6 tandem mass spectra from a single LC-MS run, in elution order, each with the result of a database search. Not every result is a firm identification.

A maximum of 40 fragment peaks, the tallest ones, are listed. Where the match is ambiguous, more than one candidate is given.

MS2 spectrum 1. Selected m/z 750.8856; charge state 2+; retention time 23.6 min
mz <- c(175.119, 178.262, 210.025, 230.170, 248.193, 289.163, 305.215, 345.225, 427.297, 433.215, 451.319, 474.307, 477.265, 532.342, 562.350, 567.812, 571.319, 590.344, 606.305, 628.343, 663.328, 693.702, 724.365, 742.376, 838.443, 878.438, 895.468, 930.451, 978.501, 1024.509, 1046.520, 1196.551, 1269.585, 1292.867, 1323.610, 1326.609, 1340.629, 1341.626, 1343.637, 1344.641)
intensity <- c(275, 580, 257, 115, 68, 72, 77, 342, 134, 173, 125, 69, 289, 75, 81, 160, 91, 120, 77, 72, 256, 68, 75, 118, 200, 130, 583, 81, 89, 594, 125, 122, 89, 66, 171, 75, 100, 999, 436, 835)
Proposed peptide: (tmtpro)-GDEGPP(ox)GPEGLR
Confidence: 0.75
Also possible: something unlisted (prob. 0.25)
Ions assigned: 175.119 [y1], 305.215 [intact tag], 345.225 [y3], 477.265 [b2], 571.319 [y5], 606.305 [b3], 628.343 [y6], 663.328 [b4], 724.365 [y7-NH3], 742.376 [parent-NH3²⁺], 838.443 [y8], 878.438 [y9-NH3], 895.468 [y9], 930.451 [b7], 1024.509 [y10]

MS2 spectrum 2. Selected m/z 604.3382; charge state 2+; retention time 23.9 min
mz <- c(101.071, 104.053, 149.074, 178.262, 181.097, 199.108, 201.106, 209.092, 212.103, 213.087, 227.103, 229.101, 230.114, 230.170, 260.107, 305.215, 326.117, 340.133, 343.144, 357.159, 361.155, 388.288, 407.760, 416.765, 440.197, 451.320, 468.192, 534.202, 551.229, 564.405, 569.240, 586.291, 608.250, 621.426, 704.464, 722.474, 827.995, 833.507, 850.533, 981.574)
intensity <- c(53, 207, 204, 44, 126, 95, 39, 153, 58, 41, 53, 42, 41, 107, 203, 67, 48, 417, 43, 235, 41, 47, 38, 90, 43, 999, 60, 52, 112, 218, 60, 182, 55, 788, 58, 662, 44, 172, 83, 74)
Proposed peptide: EPMQTGIK(tmtpro)
Confidence: 0.80
Also possible: EPMQTGLK(tmtpro) (prob. 0.15)
Ions assigned for the leading candidate: 101.071 [imm Q], 104.053 [imm M], 199.108 [a2], 201.106 [internal PM-CO], 209.092 [b2-H2O], 212.103 [internal QT-H2O], 227.103 [b2], 229.101 [internal PM], 230.114 [internal QT], 260.107 [internal MQ], 305.215 [intact tag], 340.133 [b3-H2O], 343.144 [internal MQT-H2O], 357.159 [internal PMQ], 361.155 [internal MQT], 416.765 [y5-H2O²⁺], 451.320 [y1], 468.192 [b4-H2O], 564.405 [y2], 569.240 [b5-H2O], 621.426 [y3], 704.464 [y4-H2O], 722.474 [y4], 833.507 [y5-NH3], 850.533 [y5], 981.574 [y6]

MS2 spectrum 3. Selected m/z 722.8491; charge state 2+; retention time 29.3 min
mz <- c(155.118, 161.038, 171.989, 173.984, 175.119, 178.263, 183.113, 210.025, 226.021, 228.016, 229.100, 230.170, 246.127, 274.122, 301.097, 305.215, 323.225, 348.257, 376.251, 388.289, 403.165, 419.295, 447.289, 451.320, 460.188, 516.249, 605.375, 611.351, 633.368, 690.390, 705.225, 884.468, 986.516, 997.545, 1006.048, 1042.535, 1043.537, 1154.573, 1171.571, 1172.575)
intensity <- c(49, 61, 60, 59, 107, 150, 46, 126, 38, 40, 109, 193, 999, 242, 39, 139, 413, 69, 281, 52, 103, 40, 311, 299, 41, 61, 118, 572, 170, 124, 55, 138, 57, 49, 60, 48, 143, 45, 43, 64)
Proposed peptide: C(cam)IEGTC(cam)IC(cam)K(tmtpro)
Confidence: 0.99
Also possible: n/a
Ions assigned: 246.127 [a2], 274.122 [b2], 305.215 [intact tag], 403.165 [b3], 451.320 [y1], 460.188 [b4], 611.351 [y2], 884.468 [y4], 1042.535 [y6], 1171.571 [y7]

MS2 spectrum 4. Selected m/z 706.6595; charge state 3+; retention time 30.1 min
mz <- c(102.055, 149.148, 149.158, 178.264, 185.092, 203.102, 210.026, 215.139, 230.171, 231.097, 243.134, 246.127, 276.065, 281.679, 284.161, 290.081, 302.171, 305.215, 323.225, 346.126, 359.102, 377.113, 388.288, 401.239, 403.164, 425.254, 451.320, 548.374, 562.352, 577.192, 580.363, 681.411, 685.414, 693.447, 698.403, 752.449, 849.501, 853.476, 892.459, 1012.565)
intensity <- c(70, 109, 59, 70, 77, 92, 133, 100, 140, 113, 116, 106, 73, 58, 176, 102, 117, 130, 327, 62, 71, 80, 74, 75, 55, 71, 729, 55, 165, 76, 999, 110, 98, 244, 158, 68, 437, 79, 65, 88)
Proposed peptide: IEC(cam)ESAETTEDC(cam)IEK(tmtpro)
Confidence: 0.90
Also possible: n/a
Ions assigned: 102.055 [imm E], 185.092 [internal TT-H2O], 203.102 [internal TT], 215.139 [a2], 231.097 [internal ET], 243.134 [b2], 276.065 [internal DC(cam)], 281.679 [y2-H2O²⁺], 290.081 [internal EC(cam)], 305.215 [intact tag], 346.126 [internal TED], 359.102 [internal C(cam)ES-H2O], 377.113 [internal C(cam)ES], 403.164 [b3], 451.320 [y1], 562.352 [y2-H2O], 580.363 [y2], 693.447 [y3], 853.476 [y4]

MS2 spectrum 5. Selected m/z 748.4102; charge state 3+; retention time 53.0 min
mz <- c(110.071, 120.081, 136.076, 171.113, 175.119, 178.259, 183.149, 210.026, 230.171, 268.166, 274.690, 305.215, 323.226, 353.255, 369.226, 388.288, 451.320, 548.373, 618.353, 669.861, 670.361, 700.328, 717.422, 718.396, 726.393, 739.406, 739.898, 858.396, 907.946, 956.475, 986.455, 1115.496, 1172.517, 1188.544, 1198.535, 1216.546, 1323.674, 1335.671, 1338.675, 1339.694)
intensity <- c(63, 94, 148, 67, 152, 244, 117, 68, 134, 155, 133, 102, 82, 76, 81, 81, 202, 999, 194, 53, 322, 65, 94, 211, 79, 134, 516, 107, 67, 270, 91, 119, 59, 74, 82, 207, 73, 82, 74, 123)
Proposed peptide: RLEGEDSAQETPIGLVPK(tmtpro)
Confidence: 0.90
Also possible: n/a
Ions assigned: 268.166 [internal PIG], 274.690 [y2²⁺], 305.215 [intact tag], 451.320 [y1], 548.373 [y2], 700.328 [b6], 858.396 [b8], 986.455 [b9], 1115.496 [b10], 1188.544 [a11], 1198.535 [b11-H2O], 1216.546 [b11]

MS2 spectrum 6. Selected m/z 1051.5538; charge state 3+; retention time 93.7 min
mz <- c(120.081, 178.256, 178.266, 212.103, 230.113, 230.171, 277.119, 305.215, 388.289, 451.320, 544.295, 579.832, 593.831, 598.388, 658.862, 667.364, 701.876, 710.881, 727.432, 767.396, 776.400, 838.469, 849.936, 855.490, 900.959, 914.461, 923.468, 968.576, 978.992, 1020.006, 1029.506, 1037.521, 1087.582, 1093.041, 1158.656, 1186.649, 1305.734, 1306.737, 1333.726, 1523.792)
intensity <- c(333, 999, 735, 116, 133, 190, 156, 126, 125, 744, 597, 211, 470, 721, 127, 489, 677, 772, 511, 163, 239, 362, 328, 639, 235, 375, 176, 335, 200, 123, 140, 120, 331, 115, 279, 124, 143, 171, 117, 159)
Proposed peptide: (tmtpro)-RIE(-h2o)GGSSNVFSMFEQTQIQEFK(tmtpro)
Confidence: 0.45
Also possible: (tmtpro)-RIEGGSS(-h2o)NVFSMFEQTQIQEFK(tmtpro) (prob. 0.20); (tmtpro)-RIEGGS(-h2o)SNVFSMFEQTQIQEFK(tmtpro) (prob. 0.20); something unlisted (prob. 0.15)
Ions assigned for the leading candidate: 120.081 [imm F], 212.103 [internal QT-H2O], 230.113 [internal QT], 277.119 [internal FE], 305.215 [intact tag], 451.320 [y1], 544.295 [b8²⁺], 593.831 [b9²⁺], 598.388 [y2], 667.364 [b10²⁺], 701.876 [b11-H2O²⁺], 710.881 [b11²⁺], 727.432 [y3], 767.396 [b12-H2O²⁺], 776.400 [b12²⁺], 838.469 [y4-NH3], 849.936 [b13²⁺], 855.490 [y4], 914.461 [b14²⁺], 968.576 [y5], 1020.006 [b16-H2O²⁺], 1087.582 [b8], 1093.041 [b17²⁺], 1158.656 [a9], 1186.649 [b9], 1333.726 [b10]

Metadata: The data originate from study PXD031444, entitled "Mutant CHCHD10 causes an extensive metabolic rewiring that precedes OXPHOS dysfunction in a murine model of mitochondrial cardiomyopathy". The sample originates from Mus musculus. Experimental condition: material: heart. The enzyme used for digestion was trypsin. Instrument: Orbitrap Fusion Lumos (fragmentation by HCD).